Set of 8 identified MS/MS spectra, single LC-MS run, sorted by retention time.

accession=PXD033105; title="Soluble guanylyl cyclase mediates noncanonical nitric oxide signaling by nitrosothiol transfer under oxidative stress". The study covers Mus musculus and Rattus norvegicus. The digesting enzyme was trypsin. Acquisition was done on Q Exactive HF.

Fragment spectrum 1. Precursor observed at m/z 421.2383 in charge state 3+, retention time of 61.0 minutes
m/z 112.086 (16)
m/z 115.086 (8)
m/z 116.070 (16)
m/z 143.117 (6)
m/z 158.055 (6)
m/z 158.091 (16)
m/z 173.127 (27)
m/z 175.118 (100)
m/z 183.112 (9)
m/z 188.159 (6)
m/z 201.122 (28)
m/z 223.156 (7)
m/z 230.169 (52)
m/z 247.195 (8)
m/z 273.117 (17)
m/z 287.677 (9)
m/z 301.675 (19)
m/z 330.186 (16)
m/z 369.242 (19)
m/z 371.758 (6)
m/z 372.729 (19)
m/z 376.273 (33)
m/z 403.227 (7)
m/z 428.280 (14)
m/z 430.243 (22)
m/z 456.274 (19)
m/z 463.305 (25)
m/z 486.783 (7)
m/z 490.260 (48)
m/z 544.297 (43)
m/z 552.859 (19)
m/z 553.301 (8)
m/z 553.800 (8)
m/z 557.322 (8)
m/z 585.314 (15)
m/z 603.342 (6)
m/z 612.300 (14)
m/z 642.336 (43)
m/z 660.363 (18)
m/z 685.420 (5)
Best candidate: (+229.16)-RSEGLSLDR (99%)
Modified residues: a TMT 6/10/11-plex tag on the N-terminus
Annotated peaks:
m/z 112.086 (16) (imm(R-NH3))
m/z 115.086 (8) (n/a)
m/z 116.070 (16) (n/a)
m/z 143.117 (6) (n/a)
m/z 158.055 (6) (n/a)
m/z 158.091 (16) (y1-NH3)
m/z 173.127 (27) (internal LS-CO)
m/z 175.118 (100) (y1)
m/z 183.112 (9) (internal LS-H2O)
m/z 188.159 (6) (n/a)
m/z 201.122 (28) (internal LS)
m/z 223.156 (7) (n/a)
m/z 230.169 (52) (whole tag)
m/z 247.195 (8) (n/a)
m/z 273.117 (17) (y2-NH3)
m/z 287.677 (9) (n/a)
m/z 301.675 (19) (b3 2+)
m/z 330.186 (16) (b4 2+)
m/z 369.242 (19) (n/a)
m/z 371.758 (6) (n/a)
m/z 372.729 (19) (n/a)
m/z 376.273 (33) (n/a)
m/z 403.227 (7) (y3)
m/z 428.280 (14) (n/a)
m/z 430.243 (22) (b6 2+)
m/z 456.274 (19) (b2-NH3)
m/z 463.305 (25) (n/a)
m/z 486.783 (7) (b7 2+)
m/z 490.260 (48) (y4)
m/z 544.297 (43) (b8 2+)
m/z 552.859 (19) (n/a)
m/z 553.301 (8) (n/a)
m/z 553.800 (8) (n/a)
m/z 557.322 (8) (n/a)
m/z 585.314 (15) (b3-NH3)
m/z 603.342 (6) (y5)
m/z 612.300 (14) (n/a)
m/z 642.336 (43) (b4-NH3)
m/z 660.363 (18) (y6)
m/z 685.420 (5) (n/a)

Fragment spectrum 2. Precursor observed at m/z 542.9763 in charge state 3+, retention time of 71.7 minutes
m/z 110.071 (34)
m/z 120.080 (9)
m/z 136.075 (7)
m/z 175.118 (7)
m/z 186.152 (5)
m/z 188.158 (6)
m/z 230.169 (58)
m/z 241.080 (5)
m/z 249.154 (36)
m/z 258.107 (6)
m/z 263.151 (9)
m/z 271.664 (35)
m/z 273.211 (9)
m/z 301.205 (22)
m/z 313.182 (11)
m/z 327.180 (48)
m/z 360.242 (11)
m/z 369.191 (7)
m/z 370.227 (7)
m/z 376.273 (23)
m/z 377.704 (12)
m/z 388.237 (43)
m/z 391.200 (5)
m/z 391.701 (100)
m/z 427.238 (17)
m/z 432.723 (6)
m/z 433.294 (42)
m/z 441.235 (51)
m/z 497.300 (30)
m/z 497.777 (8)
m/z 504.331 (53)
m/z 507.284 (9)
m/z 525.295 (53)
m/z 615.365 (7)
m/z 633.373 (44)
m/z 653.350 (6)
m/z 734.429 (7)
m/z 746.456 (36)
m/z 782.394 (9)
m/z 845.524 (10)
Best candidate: (+229.16)-ASHQEVLEAGK(+229.16) (99%)
Modified residues: a TMT 6/10/11-plex tag on the N-terminus and a TMT 6/10/11-plex tag on K11
Annotated peaks:
m/z 110.071 (34) (imm(H))
m/z 120.080 (9) (n/a)
m/z 136.075 (7) (n/a)
m/z 175.118 (7) (n/a)
m/z 186.152 (5) (n/a)
m/z 188.158 (6) (n/a)
m/z 230.169 (58) (whole tag)
m/z 241.080 (5) (n/a)
m/z 249.154 (36) (n/a)
m/z 258.107 (6) (internal QE)
m/z 263.151 (9) (b3 2+)
m/z 271.664 (35) (n/a)
m/z 273.211 (9) (a1)
m/z 301.205 (22) (b1)
m/z 313.182 (11) (n/a)
m/z 327.180 (48) (b4 2+)
m/z 360.242 (11) (a2)
m/z 369.191 (7) (n/a)
m/z 370.227 (7) (b2-H2O)
m/z 376.273 (23) (y1)
m/z 377.704 (12) (n/a)
m/z 388.237 (43) (b2)
m/z 391.200 (5) (n/a)
m/z 391.701 (100) (b5 2+)
m/z 427.238 (17) (n/a)
m/z 432.723 (6) (b6-NH3 2+)
m/z 433.294 (42) (y2)
m/z 441.235 (51) (b6 2+)
m/z 497.300 (30) (a3)
m/z 497.777 (8) (b7 2+)
m/z 504.331 (53) (y3)
m/z 507.284 (9) (b3-H2O)
m/z 525.295 (53) (b3)
m/z 615.365 (7) (y4-H2O)
m/z 633.373 (44) (y4)
m/z 653.350 (6) (b4)
m/z 734.429 (7) (n/a)
m/z 746.456 (36) (y5)
m/z 782.394 (9) (b5)
m/z 845.524 (10) (y6)

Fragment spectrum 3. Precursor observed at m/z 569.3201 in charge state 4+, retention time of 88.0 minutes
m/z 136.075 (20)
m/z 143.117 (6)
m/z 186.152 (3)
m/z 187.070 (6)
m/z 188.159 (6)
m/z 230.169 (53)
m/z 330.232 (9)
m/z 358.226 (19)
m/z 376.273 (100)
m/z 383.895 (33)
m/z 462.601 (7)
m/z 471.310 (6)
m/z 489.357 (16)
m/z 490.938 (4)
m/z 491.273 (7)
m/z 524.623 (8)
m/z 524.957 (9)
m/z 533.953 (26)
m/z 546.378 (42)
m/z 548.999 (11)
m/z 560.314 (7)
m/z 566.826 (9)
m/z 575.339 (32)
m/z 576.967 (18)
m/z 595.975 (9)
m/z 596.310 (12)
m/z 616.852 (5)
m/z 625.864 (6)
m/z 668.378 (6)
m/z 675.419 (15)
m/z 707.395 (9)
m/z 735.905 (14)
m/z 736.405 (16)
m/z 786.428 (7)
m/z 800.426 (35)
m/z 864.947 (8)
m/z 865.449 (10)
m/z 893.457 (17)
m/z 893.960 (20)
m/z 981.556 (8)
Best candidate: (+229.16)-RK(+229.16)QYDTYGEEGLK(+229.16) (99%)
Modified residues: a TMT 6/10/11-plex tag on the N-terminus, a TMT 6/10/11-plex tag on K2 and a TMT 6/10/11-plex tag on K13
Annotated peaks:
m/z 136.075 (20) (imm(Y))
m/z 143.117 (6) (n/a)
m/z 186.152 (3) (n/a)
m/z 187.070 (6) (internal GE)
m/z 188.159 (6) (n/a)
m/z 230.169 (53) (whole tag)
m/z 330.232 (9) (n/a)
m/z 358.226 (19) (n/a)
m/z 376.273 (100) (y1)
m/z 383.895 (33) (b5 3+)
m/z 462.601 (7) (n/a)
m/z 471.310 (6) (n/a)
m/z 489.357 (16) (y2)
m/z 490.938 (4) (b8 3+)
m/z 491.273 (7) (n/a)
m/z 524.623 (8) (n/a)
m/z 524.957 (9) (n/a)
m/z 533.953 (26) (b9 3+)
m/z 546.378 (42) (y3)
m/z 548.999 (11) (n/a)
m/z 560.314 (7) (n/a)
m/z 566.826 (9) (b5-NH3 2+)
m/z 575.339 (32) (b5 2+)
m/z 576.967 (18) (b10 3+)
m/z 595.975 (9) (b11 3+)
m/z 596.310 (12) (b11 3+ 13C)
m/z 616.852 (5) (b6-H2O 2+)
m/z 625.864 (6) (b6 2+)
m/z 668.378 (6) (n/a)
m/z 675.419 (15) (y4)
m/z 707.395 (9) (b7 2+)
m/z 735.905 (14) (b8 2+)
m/z 736.405 (16) (b8 2+ 13C)
m/z 786.428 (7) (n/a)
m/z 800.426 (35) (b9 2+)
m/z 864.947 (8) (b10 2+)
m/z 865.449 (10) (b10 2+ 13C)
m/z 893.457 (17) (b11 2+)
m/z 893.960 (20) (b11 2+ 13C)
m/z 981.556 (8) (n/a)

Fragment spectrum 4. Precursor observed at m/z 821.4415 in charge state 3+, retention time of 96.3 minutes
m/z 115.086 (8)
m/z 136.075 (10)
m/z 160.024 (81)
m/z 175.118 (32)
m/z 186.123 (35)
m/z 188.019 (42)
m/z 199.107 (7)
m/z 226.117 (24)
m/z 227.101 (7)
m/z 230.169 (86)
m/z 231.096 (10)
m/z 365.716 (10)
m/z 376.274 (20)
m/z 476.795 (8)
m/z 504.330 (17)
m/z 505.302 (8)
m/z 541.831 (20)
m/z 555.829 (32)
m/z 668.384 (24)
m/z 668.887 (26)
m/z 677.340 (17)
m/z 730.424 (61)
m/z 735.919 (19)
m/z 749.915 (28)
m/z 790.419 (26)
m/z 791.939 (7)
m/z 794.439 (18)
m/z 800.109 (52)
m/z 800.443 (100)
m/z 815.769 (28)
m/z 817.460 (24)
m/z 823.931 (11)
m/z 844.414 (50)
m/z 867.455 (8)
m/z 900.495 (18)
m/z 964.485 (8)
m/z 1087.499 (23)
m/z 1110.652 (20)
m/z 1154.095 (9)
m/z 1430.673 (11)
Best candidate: (+229.16)-TK(+229.16)YTGTPQYM(+15.99)SPEQK(+229.16) (99%)
Modified residues: a TMT 6/10/11-plex tag on the N-terminus, a TMT 6/10/11-plex tag on K2, oxidation on M10 and a TMT 6/10/11-plex tag on K15
Annotated peaks:
m/z 115.086 (8) (n/a)
m/z 136.075 (10) (imm(Y))
m/z 160.024 (81) (n/a)
m/z 175.118 (32) (n/a)
m/z 186.123 (35) (n/a)
m/z 188.019 (42) (n/a)
m/z 199.107 (7) (n/a)
m/z 226.117 (24) (n/a)
m/z 227.101 (7) (n/a)
m/z 230.169 (86) (whole tag)
m/z 231.096 (10) (n/a)
m/z 365.716 (10) (y4 2+)
m/z 376.274 (20) (y1)
m/z 476.795 (8) (b4 2+)
m/z 504.330 (17) (y2)
m/z 505.302 (8) (b5 2+)
m/z 541.831 (20) (n/a)
m/z 555.829 (32) (b6 2+)
m/z 668.384 (24) (b8 2+)
m/z 668.887 (26) (b8 2+ 13C)
m/z 677.340 (17) (n/a)
m/z 730.424 (61) (y4)
m/z 735.919 (19) (n/a)
m/z 749.915 (28) (b9 2+)
m/z 790.419 (26) (n/a)
m/z 791.939 (7) (n/a)
m/z 794.439 (18) (n/a)
m/z 800.109 (52) (precursor-CH4SO 3+)
m/z 800.443 (100) (precursor-CH4SO 3+ 13C)
m/z 815.769 (28) (precursor-NH3 3+)
m/z 817.460 (24) (y5)
m/z 823.931 (11) (n/a)
m/z 844.414 (50) (n/a)
m/z 867.455 (8) (n/a)
m/z 900.495 (18) (y6-CH4SO)
m/z 964.485 (8) (y6)
m/z 1087.499 (23) (n/a)
m/z 1110.652 (20) (b6)
m/z 1154.095 (9) (n/a)
m/z 1430.673 (11) (n/a)

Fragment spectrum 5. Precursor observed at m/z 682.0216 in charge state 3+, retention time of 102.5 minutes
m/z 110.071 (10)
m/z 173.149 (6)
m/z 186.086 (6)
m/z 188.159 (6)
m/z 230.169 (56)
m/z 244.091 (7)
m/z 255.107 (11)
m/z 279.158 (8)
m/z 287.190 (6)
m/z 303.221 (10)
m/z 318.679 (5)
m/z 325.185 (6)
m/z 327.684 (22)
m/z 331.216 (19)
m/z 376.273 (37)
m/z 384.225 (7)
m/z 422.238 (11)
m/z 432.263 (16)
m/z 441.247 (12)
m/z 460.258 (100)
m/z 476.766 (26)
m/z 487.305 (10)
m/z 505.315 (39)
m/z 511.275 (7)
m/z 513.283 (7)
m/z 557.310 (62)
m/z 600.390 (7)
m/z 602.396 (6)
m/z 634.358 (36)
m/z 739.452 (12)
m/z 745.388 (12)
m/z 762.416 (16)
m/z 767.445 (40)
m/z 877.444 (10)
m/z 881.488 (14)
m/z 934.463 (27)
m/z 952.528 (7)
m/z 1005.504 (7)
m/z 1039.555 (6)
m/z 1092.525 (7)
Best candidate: (+229.16)-TEPPLNASAGDQEEK(+229.16) (99%)
Modified residues: a TMT 6/10/11-plex tag on the N-terminus and a TMT 6/10/11-plex tag on K15
Annotated peaks:
m/z 110.071 (10) (n/a)
m/z 173.149 (6) (n/a)
m/z 186.086 (6) (internal NA)
m/z 188.159 (6) (n/a)
m/z 230.169 (56) (whole tag)
m/z 244.091 (7) (internal DQ)
m/z 255.107 (11) (n/a)
m/z 279.158 (8) (n/a)
m/z 287.190 (6) (n/a)
m/z 303.221 (10) (a1)
m/z 318.679 (5) (n/a)
m/z 325.185 (6) (internal PLN)
m/z 327.684 (22) (n/a)
m/z 331.216 (19) (b1)
m/z 376.273 (37) (y1)
m/z 384.225 (7) (n/a)
m/z 422.238 (11) (internal PPLN)
m/z 432.263 (16) (a2)
m/z 441.247 (12) (n/a)
m/z 460.258 (100) (b2)
m/z 476.766 (26) (n/a)
m/z 487.305 (10) (y2-H2O)
m/z 505.315 (39) (y2)
m/z 511.275 (7) (n/a)
m/z 513.283 (7) (n/a)
m/z 557.310 (62) (b3)
m/z 600.390 (7) (n/a)
m/z 602.396 (6) (n/a)
m/z 634.358 (36) (y3)
m/z 739.452 (12) (a5)
m/z 745.388 (12) (y4-NH3)
m/z 762.416 (16) (y4)
m/z 767.445 (40) (b5)
m/z 877.444 (10) (y5)
m/z 881.488 (14) (b6)
m/z 934.463 (27) (y6)
m/z 952.528 (7) (b7)
m/z 1005.504 (7) (y7)
m/z 1039.555 (6) (b8)
m/z 1092.525 (7) (y8)

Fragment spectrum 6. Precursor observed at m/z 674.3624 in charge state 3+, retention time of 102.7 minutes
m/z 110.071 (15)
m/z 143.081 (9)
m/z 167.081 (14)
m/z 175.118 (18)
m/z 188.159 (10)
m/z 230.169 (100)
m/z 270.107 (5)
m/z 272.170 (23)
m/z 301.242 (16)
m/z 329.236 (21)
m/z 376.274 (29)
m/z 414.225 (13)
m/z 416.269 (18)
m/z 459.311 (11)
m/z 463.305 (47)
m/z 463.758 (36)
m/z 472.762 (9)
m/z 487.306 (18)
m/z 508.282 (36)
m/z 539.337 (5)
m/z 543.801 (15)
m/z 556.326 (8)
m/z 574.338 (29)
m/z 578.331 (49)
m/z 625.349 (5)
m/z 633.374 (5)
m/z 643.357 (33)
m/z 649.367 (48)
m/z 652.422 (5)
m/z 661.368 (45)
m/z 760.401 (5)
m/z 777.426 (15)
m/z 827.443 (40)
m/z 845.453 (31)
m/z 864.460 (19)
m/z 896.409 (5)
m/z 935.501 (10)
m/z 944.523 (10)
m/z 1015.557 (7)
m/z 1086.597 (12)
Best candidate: (+229.16)-VSASSPSVAAASQADSK(+229.16) (99%)
Modified residues: a TMT 6/10/11-plex tag on the N-terminus and a TMT 6/10/11-plex tag on K17
Annotated peaks:
m/z 110.071 (15) (n/a)
m/z 143.081 (9) (internal AA)
m/z 167.081 (14) (n/a)
m/z 175.118 (18) (n/a)
m/z 188.159 (10) (n/a)
m/z 230.169 (100) (whole tag)
m/z 270.107 (5) (n/a)
m/z 272.170 (23) (n/a)
m/z 301.242 (16) (a1)
m/z 329.236 (21) (b1)
m/z 376.274 (29) (y1)
m/z 414.225 (13) (n/a)
m/z 416.269 (18) (b2)
m/z 459.311 (11) (a3)
m/z 463.305 (47) (y2)
m/z 463.758 (36) (n/a)
m/z 472.762 (9) (n/a)
m/z 487.306 (18) (b3)
m/z 508.282 (36) (n/a)
m/z 539.337 (5) (n/a)
m/z 543.801 (15) (n/a)
m/z 556.326 (8) (b4-H2O)
m/z 574.338 (29) (b4)
m/z 578.331 (49) (y3)
m/z 625.349 (5) (n/a)
m/z 633.374 (5) (a5)
m/z 643.357 (33) (b5-H2O)
m/z 649.367 (48) (y4)
m/z 652.422 (5) (n/a)
m/z 661.368 (45) (b5)
m/z 760.401 (5) (y5-NH3)
m/z 777.426 (15) (y5)
m/z 827.443 (40) (b7-H2O)
m/z 845.453 (31) (b7)
m/z 864.460 (19) (y6)
m/z 896.409 (5) (n/a)
m/z 935.501 (10) (y7)
m/z 944.523 (10) (b8)
m/z 1015.557 (7) (b9)
m/z 1086.597 (12) (b10)

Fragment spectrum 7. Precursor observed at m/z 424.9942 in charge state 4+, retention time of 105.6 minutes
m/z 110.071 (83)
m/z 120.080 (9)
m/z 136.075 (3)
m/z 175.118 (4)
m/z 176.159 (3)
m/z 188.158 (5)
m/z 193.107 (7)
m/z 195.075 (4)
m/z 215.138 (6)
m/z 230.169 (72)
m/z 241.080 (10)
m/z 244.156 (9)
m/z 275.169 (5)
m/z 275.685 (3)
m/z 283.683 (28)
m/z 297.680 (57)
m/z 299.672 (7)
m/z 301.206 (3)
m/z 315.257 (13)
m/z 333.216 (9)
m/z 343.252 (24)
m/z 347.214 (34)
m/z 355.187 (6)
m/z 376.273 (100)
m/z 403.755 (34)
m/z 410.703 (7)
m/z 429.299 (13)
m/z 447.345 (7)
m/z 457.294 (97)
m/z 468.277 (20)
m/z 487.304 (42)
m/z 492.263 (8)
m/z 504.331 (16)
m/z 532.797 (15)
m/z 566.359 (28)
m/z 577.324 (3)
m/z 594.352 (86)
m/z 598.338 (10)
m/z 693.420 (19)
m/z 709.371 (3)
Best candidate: (+229.16)-LNHVLEEEQK(+229.16) (99%)
Modified residues: a TMT 6/10/11-plex tag on the N-terminus and a TMT 6/10/11-plex tag on K10
Annotated peaks:
m/z 110.071 (83) (imm(H))
m/z 120.080 (9) (n/a)
m/z 136.075 (3) (n/a)
m/z 175.118 (4) (n/a)
m/z 176.159 (3) (n/a)
m/z 188.158 (5) (n/a)
m/z 193.107 (7) (n/a)
m/z 195.075 (4) (n/a)
m/z 215.138 (6) (n/a)
m/z 230.169 (72) (whole tag)
m/z 241.080 (10) (n/a)
m/z 244.156 (9) (y2-NH3 2+)
m/z 275.169 (5) (n/a)
m/z 275.685 (3) (n/a)
m/z 283.683 (28) (n/a)
m/z 297.680 (57) (b3 2+)
m/z 299.672 (7) (n/a)
m/z 301.206 (3) (n/a)
m/z 315.257 (13) (a1)
m/z 333.216 (9) (n/a)
m/z 343.252 (24) (b1)
m/z 347.214 (34) (b4 2+)
m/z 355.187 (6) (n/a)
m/z 376.273 (100) (y1)
m/z 403.755 (34) (b5 2+)
m/z 410.703 (7) (n/a)
m/z 429.299 (13) (a2)
m/z 447.345 (7) (n/a)
m/z 457.294 (97) (b2)
m/z 468.277 (20) (b6 2+)
m/z 487.304 (42) (y2-NH3)
m/z 492.263 (8) (n/a)
m/z 504.331 (16) (y2)
m/z 532.797 (15) (b7 2+)
m/z 566.359 (28) (a3)
m/z 577.324 (3) (b3-NH3)
m/z 594.352 (86) (b3)
m/z 598.338 (10) (n/a)
m/z 693.420 (19) (b4)
m/z 709.371 (3) (n/a)

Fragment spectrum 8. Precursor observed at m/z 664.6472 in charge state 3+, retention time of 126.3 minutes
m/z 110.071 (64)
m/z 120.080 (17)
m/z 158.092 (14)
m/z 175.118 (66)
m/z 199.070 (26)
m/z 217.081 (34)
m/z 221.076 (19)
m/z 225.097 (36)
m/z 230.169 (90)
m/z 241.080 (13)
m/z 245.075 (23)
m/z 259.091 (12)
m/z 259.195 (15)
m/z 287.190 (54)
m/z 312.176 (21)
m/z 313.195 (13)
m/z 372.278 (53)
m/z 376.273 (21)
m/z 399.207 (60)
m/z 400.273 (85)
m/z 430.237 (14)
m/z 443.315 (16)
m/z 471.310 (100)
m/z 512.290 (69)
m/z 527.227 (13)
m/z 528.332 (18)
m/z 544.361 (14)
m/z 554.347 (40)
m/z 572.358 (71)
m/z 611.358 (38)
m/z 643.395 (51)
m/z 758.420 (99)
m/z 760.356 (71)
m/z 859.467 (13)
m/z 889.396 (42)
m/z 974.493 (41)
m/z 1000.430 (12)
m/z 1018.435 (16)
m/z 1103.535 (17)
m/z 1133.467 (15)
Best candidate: (+229.16)-GIATADTDEEC(+45.99)VLSHR (99%)
Modified residues: a TMT 6/10/11-plex tag on the N-terminus and methylthio (MMTS) blocking on C11
Annotated peaks:
m/z 110.071 (64) (imm(H))
m/z 120.080 (17) (n/a)
m/z 158.092 (14) (y1-NH3)
m/z 175.118 (66) (y1)
m/z 199.070 (26) (internal DT-H2O)
m/z 217.081 (34) (internal DT)
m/z 221.076 (19) (n/a)
m/z 225.097 (36) (internal SH)
m/z 230.169 (90) (whole tag)
m/z 241.080 (13) (internal EE-H2O)
m/z 245.075 (23) (internal DE)
m/z 259.091 (12) (internal EE)
m/z 259.195 (15) (a1)
m/z 287.190 (54) (b1)
m/z 312.176 (21) (y2)
m/z 313.195 (13) (n/a)
m/z 372.278 (53) (a2)
m/z 376.273 (21) (n/a)
m/z 399.207 (60) (y3)
m/z 400.273 (85) (b2)
m/z 430.237 (14) (n/a)
m/z 443.315 (16) (a3)
m/z 471.310 (100) (b3)
m/z 512.290 (69) (y4)
m/z 527.227 (13) (n/a)
m/z 528.332 (18) (n/a)
m/z 544.361 (14) (a4)
m/z 554.347 (40) (b4-H2O)
m/z 572.358 (71) (b4)
m/z 611.358 (38) (y5)
m/z 643.395 (51) (b5)
m/z 758.420 (99) (b6)
m/z 760.356 (71) (y6)
m/z 859.467 (13) (b7)
m/z 889.396 (42) (y7)
m/z 974.493 (41) (b8)
m/z 1000.430 (12) (y8-H2O)
m/z 1018.435 (16) (y8)
m/z 1103.535 (17) (b9)
m/z 1133.467 (15) (y9)